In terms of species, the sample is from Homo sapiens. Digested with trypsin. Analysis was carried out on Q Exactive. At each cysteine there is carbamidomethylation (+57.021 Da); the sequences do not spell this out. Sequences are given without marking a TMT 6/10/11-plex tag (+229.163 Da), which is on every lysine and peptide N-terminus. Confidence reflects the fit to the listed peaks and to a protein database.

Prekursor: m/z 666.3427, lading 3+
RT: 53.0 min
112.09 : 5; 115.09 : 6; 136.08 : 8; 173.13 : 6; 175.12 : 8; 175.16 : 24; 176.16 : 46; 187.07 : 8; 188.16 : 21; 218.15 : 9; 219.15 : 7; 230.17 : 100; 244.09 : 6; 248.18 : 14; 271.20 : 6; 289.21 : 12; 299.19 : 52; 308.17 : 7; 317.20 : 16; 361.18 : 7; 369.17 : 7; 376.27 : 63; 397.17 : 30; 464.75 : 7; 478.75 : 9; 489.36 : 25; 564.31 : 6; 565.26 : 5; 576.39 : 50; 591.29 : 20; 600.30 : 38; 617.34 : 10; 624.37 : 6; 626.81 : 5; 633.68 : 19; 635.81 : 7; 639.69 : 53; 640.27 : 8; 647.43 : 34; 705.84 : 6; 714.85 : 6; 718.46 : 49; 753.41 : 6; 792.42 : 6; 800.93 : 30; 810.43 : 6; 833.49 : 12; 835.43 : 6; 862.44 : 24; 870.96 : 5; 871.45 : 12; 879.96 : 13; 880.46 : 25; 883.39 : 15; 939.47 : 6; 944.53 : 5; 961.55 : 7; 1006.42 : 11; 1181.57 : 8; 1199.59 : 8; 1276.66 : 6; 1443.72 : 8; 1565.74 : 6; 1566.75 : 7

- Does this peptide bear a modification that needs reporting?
  Yes. Modification entry: phosphorylation on S1.

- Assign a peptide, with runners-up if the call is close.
  S[+79.9663]PAREGEQDAASLK 0.99

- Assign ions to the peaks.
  [(376.27, "y1 +K"), (489.36, "y2 +L"), (576.39, "y3 +S"), (647.43, "y4 +A"), (718.46, "y5 +A"), (833.49, "y6 +D"), (961.55, "y7 +Q"), (1276.66, "y10 +EGE"), (800.93, "y13^2 +PAR"), (397.17, "b1 +S[+79.9663]"), (565.26, "b3 +PA"), (361.18, "b4^2 +R"), (640.27, "b9^2"), (944.53, "y7-NH3"), (792.42, "y13-NH3^2"), (1181.57, "b9-H3PO4"), (591.29, "b9-H3PO4^2"), (626.81, "b10-H3PO4^2"), (705.84, "b12-H3PO4^2"), (369.17, "a1"), (633.68, "prec-H3PO4^3"), (112.09, "immonium R-NH3"), (230.17, "tag ion")]

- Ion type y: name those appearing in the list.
  y1, y2, y3, y4, y5, y6, y7, y10 and y13.